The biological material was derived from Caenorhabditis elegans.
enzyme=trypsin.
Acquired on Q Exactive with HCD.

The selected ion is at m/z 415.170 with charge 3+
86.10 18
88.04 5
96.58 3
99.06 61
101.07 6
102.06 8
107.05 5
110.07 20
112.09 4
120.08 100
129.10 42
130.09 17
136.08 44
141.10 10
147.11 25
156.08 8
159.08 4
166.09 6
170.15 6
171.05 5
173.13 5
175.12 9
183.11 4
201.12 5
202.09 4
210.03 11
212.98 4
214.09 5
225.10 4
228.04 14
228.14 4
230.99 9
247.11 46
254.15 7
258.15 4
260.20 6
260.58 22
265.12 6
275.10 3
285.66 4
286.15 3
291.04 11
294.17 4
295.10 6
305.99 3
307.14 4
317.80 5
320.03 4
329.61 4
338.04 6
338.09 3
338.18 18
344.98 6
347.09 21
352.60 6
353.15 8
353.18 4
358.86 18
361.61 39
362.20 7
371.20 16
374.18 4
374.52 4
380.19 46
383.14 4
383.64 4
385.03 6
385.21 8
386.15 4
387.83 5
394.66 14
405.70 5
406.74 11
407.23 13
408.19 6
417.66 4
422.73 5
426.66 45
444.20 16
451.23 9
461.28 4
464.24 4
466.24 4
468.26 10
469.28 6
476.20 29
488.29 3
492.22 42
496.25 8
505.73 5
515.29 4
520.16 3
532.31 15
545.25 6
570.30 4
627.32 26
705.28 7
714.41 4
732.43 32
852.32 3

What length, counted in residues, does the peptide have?
9 residues long.

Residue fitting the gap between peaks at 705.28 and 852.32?
Spacing 147.04 -> methionine (M) with oxidation, residue mass 147.04.

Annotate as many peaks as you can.
426.66 -> y6^2 | 136.08 -> imm Y | 129.10 -> y1-18 | 476.20 -> y7^2 | 147.11 -> y1 | 110.07 -> imm H | 130.09 -> y1-17 | 444.20 -> y7-64^2 | 394.66 -> y6-64^2 | 353.15 -> y5^2 | 102.06 -> a1 | 705.28 -> y5 | 545.25 -> y4 | 408.19 -> y3 | 265.12 -> a2 | 317.80 -> y7^3 | 417.66 -> y6-18^2 | 307.14 -> y2 | 275.10 -> b2-18 | 852.32 -> y6

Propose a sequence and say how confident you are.
EYVM(ox)C(cam)HTC(cam)K (99%)